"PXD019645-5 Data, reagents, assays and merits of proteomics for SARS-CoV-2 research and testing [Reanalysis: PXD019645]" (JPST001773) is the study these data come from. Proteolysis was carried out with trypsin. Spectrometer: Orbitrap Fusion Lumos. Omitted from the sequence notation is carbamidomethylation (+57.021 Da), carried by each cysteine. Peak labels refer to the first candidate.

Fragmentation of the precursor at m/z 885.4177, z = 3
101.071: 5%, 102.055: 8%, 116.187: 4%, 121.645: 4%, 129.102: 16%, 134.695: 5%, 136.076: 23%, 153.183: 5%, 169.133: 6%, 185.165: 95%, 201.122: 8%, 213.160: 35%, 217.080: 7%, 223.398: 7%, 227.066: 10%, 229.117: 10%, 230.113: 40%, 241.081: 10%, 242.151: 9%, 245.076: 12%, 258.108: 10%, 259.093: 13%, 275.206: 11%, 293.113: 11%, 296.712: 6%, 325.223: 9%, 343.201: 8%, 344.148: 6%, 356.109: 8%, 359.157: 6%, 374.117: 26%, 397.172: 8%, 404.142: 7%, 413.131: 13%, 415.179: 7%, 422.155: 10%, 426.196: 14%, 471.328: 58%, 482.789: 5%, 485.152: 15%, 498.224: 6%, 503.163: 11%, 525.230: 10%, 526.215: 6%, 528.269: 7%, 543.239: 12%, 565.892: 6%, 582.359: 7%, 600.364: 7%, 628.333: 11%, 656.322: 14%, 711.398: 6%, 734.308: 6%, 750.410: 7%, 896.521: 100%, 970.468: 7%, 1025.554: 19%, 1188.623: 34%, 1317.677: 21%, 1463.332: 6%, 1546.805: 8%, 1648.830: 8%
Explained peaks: y2+ 275.206; y4+ 471.328; y5+ 600.364; y8+ 896.521; y9+ 1025.554; y10+ 1188.623; y11+ 1317.677; y13+ 1546.805; y16++ 970.468; b2+ 213.160; y1-H2O+ 129.102; y5-H2O+ 582.359; y6-NH3+ 711.398; a2+ 185.165; internal-VE-CO 201.122; internal-ED-CO 217.080; internal-ED-H2O 227.066; internal-VE 229.117; internal-TQ 230.113; internal-EE-H2O 241.081; internal-ED 245.076; internal-QE 258.108; internal-EE 259.093; internal-EY 293.113; internal-PVK 325.223; internal-VED 344.148; internal-EDE-H2O 356.109; internal-TQE 359.157; internal-EDE 374.117; internal-EEY-H2O 404.142; internal-EEY 422.155; internal-EPAQ 426.196; internal-EDEE 503.163; imm(Q) 101.071; imm(E) 102.055; imm(Y) 136.076
Leading candidate: IVEDEEYETTQEYEPAQEPVKK (confidence 0.90)
Modified residues: none
Monoisotopic mass: 2653.2283 Da
Precursor error: +1.1 ppm
Explained intensity: 77%
Backbone bonds with an ion: 10 of 21
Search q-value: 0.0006
Observed mass: 2653.231 Da
Residues the ladder does not order: I1-V2, E3-E6, Y7-T9, T10-Q11, P15-Q17, P19-V20